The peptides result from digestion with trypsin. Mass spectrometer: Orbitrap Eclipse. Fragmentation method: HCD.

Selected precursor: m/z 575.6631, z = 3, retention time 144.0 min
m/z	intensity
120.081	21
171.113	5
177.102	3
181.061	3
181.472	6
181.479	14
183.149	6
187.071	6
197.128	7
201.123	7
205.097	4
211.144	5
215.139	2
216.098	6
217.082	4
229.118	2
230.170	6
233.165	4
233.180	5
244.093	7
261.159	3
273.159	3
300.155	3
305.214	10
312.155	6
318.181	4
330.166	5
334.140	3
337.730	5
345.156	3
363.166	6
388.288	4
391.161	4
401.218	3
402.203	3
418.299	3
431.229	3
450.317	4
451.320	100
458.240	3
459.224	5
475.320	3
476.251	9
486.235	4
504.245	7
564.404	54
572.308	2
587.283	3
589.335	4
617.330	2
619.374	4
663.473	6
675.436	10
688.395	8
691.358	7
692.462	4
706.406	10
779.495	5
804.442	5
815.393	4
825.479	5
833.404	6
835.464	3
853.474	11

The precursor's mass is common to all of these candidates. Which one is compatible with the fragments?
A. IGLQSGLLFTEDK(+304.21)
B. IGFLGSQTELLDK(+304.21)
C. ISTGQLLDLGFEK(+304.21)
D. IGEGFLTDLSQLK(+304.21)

(D)

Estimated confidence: 0.99
Peak assignments: y(1) (451.320), y(2) (564.404), Imm-F (120.081), tag ion (305.214), y(3)-NH3 (675.436), a(5) (476.251), int. LS (201.123), int. GEG (244.093), b(5) (504.245), int. LT-H2O (197.128), b(8) (833.404), int. SQ (216.098), int. GE (187.071), int. LTD-H2O (312.155), b(2) (171.113), y(4) (779.495), int. LTD (330.166), b(5)-H2O (486.235), int. TD (217.082), y(3) (692.462), int. GEGF (391.161), a(6) (589.335), int. FL-CO (233.165), b(8)-H2O (815.393), int. GF (205.097), int. GFL (318.181), int. GF-CO (177.102), int. EGF (334.140), int. FL (261.159), b(3) (300.155), int. DL (229.118), int. LT (215.139), b(6) (617.330)